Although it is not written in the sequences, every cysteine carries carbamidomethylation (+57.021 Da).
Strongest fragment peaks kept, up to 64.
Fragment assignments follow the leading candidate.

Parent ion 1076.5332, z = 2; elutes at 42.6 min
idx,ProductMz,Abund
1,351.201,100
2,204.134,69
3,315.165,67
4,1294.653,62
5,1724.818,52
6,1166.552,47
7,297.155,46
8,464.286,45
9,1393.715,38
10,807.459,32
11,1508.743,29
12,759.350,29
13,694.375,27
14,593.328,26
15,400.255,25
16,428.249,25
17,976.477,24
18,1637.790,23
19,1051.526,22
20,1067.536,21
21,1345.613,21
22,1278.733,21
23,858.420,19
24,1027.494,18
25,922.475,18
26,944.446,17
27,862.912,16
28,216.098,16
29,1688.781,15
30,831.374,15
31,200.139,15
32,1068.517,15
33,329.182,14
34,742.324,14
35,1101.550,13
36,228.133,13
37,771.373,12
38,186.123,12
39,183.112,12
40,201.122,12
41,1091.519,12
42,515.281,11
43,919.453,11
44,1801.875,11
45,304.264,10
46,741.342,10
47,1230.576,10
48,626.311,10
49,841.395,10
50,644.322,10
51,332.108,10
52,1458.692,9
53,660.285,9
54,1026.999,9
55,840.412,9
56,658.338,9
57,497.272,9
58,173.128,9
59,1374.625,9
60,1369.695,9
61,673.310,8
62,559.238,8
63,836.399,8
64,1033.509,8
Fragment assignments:
m/z 204.134: y2 +GK
m/z 351.201: y3 +F
m/z 464.286: y4 +L
m/z 593.328: y5 +E
m/z 694.375: y6 +T
m/z 807.459: y7 +L
m/z 1051.526: y9 +ED
m/z 1166.552: y10 +D
m/z 1294.653: y11 +K
m/z 1393.715: y12 +V
m/z 1508.743: y13 +D
m/z 1637.790: y14 +E
m/z 1724.818: y15 +S
m/z 862.912: y15++
m/z 919.453: y16++ +L
m/z 976.477: y17++ +N
m/z 1026.999: y18++ +T
m/z 201.122: b2 +VT
m/z 315.165: b3 +N
m/z 428.249: b4 +L
m/z 515.281: b5 +S
m/z 644.322: b6 +E
m/z 759.350: b7 +D
m/z 858.420: b8 +V
m/z 1230.576: b11 +KDE
m/z 1345.613: b12 +D
m/z 673.310: b12++
m/z 1458.692: b13 +L
m/z 1688.781: b15 +TE
m/z 1801.875: b16 +L
m/z 186.123: y2-H2O
m/z 1033.509: y9-H2O
m/z 183.112: b2-H2O
m/z 297.155: b3-H2O
m/z 497.272: b5-H2O
m/z 626.311: b6-H2O
m/z 741.342: b7-H2O
m/z 742.324: b7-NH3
m/z 840.412: b8-H2O
m/z 841.395: b8-NH3
m/z 771.373: b14-H2O++
m/z 173.128: a2
m/z 400.255: a4
m/z 1067.536: p-H2O++
m/z 200.139: int NL-CO
m/z 216.098: int TN
m/z 228.133: int NL
m/z 329.182: int TNL
m/z 332.108: int SED
m/z 1027.494: y18++ isotope
Best match: VTNLSEDVKDEDLTELFGK (99%)
Molecular formula: C93H150N22O36
Error: -3.0 ppm
Share of listed intensity explained: 87%
Measured neutral mass: 2151.052 Da
Stretches of unproven order: G18-K19

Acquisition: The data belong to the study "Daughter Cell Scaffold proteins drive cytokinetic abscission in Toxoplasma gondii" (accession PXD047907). Sample from Toxoplasma gondii GT1. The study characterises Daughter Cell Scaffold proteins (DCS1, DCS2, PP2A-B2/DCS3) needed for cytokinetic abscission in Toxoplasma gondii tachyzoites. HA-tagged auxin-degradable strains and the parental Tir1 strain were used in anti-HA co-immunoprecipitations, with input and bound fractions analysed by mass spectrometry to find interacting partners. The sample was digested using trypsin. The experiment used Q Exactive as its mass spectrometer.